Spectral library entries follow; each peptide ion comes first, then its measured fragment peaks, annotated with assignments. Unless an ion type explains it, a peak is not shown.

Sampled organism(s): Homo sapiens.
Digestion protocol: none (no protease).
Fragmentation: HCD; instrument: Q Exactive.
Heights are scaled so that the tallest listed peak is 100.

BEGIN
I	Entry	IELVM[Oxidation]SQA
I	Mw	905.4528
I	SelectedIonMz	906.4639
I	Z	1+
peak_mz,I(rel),ion
602.324,43,b5
551.246,22,y5
489.240,42,int ELVM[Oxidation]
455.287,42,b4
452.181,100,y4
434.170,30,y4-H2O
363.133,50,int M[Oxidation]SQ
360.195,39,int LVM[Oxidation]
356.218,74,b3
305.146,20,y3
243.134,65,b2
218.113,23,y2
101.071,26,imm Q
86.097,83,imm L/I
72.082,59,imm V
END
P(correct): 0.99

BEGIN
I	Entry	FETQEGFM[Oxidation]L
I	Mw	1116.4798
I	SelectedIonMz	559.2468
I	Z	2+
peak_mz,I(rel),ion
839.352,5,b7
821.340,5,b7-H2O
692.287,8,b6
279.138,13,y2
277.118,15,b2
249.122,15,a2
230.113,4,int TQ
215.139,12,y2-CH4SO
132.102,28,y1
120.081,51,imm F
102.055,11,imm E
101.071,4,imm Q
86.097,100,imm L/I
84.045,8,imm E-H2O
END
P(correct): 0.99

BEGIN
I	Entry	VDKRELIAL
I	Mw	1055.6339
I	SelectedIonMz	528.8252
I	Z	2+
peak_mz,I(rel),ion
925.549,12,b8
854.509,32,b7
741.430,13,b6
519.822,5,precursor-H2O^2
463.278,21,b8^2
427.758,24,b7^2
421.777,39,y7^2
371.218,6,b6^2
243.134,15,int EL
215.139,10,int EL-CO
215.103,8,b2
203.139,39,y2
187.107,5,a2
185.129,8,y2-H2O
132.102,42,y1
86.097,100,imm L/I
84.081,8,imm K-NH3
END
P(correct): 0.95